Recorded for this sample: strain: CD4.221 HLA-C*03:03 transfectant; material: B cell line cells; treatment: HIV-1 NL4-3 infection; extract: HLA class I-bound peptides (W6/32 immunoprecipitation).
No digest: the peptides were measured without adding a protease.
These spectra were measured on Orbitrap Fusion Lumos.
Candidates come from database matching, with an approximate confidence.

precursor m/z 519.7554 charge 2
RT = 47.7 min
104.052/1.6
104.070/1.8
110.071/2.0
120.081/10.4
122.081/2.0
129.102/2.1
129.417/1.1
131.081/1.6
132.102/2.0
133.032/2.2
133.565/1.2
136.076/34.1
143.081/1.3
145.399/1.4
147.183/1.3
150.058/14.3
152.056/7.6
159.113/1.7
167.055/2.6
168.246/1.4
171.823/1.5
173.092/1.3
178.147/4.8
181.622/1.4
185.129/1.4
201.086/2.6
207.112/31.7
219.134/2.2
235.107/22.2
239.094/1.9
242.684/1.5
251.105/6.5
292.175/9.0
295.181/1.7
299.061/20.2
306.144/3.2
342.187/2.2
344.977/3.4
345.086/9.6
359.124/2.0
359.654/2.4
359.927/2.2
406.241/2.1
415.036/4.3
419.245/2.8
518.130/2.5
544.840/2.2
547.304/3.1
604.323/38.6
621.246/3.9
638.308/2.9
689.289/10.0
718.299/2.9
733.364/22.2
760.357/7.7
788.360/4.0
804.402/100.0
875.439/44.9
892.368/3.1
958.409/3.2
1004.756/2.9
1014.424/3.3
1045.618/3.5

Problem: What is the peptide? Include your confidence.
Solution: YAAEGQRLM
Est. probability: 0.99

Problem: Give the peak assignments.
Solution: imm M 104.052 | imm Y 136.076 | internal AA 143.081 | y1 150.058 | internal AE-CO 173.092 | internal AE 201.086 | a2 207.112 | b2 235.107 | b3 306.144 | internal GQR 342.187 | y3 419.245 | y4 547.304 | y5 604.323 | y6 733.364 | y7 804.402 | y8 875.439

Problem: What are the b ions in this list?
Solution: b2 and b3.

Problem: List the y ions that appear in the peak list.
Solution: y1, y3, y4, y5, y6, y7 and y8.